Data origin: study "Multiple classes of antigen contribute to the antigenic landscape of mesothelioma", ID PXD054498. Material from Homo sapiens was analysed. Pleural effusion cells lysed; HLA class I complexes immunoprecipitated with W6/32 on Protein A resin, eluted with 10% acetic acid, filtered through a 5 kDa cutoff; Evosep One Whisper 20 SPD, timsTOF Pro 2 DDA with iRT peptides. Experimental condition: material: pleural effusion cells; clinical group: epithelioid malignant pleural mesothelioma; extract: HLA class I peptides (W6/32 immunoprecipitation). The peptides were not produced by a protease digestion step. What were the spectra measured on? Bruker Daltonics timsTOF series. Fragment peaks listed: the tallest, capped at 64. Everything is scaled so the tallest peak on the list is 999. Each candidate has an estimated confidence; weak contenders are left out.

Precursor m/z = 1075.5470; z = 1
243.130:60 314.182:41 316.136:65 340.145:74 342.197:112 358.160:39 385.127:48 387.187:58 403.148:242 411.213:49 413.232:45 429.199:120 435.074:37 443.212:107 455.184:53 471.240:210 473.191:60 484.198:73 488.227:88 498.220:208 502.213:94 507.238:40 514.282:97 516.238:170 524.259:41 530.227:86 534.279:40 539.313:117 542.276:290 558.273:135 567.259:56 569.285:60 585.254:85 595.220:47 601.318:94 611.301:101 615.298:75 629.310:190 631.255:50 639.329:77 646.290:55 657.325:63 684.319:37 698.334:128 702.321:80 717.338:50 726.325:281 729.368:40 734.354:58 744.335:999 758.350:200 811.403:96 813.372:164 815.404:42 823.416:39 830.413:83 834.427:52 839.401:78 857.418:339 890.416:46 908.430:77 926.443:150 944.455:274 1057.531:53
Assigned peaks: b7 at 744.335; b8 at 857.418; b5 at 542.276; b7-H2O at 726.325; b9 at 944.455; internal-EASD at 403.148; b4 at 471.240; b6 at 629.310; b9-H2O at 926.443; internal-EVEA at 429.199; b3 at 342.197; b6-H2O at 611.301; a5 at 514.282; a6 at 601.318; b8-H2O at 839.401; internal-EVE-H2O at 340.145; b2 at 243.130; internal-VEAS at 387.187; y7 at 734.354; precursor-H2O at 1057.531; y8-H2O at 815.404; b5-H2O at 524.259; y5 at 534.279; internal-EVE at 358.160
ID: IEVEASDLSL, probability 0.99
Calculated mass: 1074.5445 Da; Share of listed intensity explained: 56%; Backbone bonds with an ion: 8 of 9; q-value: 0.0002; Residues the ladder does not order: I1-E2